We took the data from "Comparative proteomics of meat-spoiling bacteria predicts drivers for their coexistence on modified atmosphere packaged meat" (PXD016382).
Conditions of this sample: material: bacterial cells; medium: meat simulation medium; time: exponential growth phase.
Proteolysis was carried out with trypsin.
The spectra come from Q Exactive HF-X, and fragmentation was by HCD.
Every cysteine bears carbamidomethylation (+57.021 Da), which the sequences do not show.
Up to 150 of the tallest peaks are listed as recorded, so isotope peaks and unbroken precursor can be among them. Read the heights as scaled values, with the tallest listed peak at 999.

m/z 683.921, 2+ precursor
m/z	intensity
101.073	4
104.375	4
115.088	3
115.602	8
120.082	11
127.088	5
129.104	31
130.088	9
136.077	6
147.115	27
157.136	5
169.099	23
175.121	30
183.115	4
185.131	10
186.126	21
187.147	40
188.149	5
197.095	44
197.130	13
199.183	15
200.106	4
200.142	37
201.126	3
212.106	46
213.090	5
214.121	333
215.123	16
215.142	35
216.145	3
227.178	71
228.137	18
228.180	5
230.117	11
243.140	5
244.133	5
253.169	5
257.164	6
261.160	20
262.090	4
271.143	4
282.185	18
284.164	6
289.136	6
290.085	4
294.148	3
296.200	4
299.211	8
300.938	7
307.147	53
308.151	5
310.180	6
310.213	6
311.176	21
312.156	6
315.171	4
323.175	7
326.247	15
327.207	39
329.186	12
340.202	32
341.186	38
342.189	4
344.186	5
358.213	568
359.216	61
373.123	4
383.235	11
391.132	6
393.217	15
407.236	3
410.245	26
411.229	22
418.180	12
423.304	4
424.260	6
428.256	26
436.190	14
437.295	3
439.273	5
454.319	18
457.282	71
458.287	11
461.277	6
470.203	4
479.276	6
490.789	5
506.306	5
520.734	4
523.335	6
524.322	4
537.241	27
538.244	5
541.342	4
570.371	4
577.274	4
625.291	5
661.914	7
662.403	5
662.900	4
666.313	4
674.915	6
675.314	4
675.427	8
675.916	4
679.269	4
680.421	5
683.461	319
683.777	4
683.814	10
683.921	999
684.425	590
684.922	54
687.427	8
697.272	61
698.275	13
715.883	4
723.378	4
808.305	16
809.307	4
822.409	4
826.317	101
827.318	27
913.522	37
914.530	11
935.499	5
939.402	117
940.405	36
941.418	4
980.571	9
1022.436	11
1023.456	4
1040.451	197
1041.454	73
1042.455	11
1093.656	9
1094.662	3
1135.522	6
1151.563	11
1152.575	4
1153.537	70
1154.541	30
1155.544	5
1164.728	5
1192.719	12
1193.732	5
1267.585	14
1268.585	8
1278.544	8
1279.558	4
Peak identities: 157.136 (a2), 175.121 (y1), 185.131 (b2), 257.164 (y2-NH3), 437.295 (b4-NH3), 454.319 (b4), 490.789 (b10 2+), 662.403 (b6-H2O), 674.915 (parent-H2O 2+), 680.421 (b6), 683.921 (parent 2+), 684.425 (parent 2+ M+1), 684.922 (parent 2+ M+2), 687.427 (y7), 913.522 (y9), 914.530 (y9 M+1), 980.571 (b10), 1093.656 (b11), 1094.662 (b11 M+1), 1164.728 (a12), 1192.719 (b12), 1193.732 (b12 M+1)
Potential peptides:
  LALRPEGTAAIVR (90%)
PTMs: none
Elemental formula: C60H107N19O17
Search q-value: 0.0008
From protein: Histidine--tRNA ligase (hisS, A0AAW9JWI3)
Residues: 76-88
Order not shown by the fragments: L1-A2, L3-R4, P5-E6, G7-A10
Probable second peptide in the scan: VNITLECTECK, 2+, precursor 683.83. Ions: 147.115 (y1), 214.121 (b2), 307.147 (y2), 327.207 (b3), 428.256 (b4), 436.190 (y3), 537.241 (y4), 541.342 (b5), 697.272 (y5), 826.317 (y6), 939.402 (y7), 1040.451 (y8), 1153.537 (y9), 1267.585 (y10)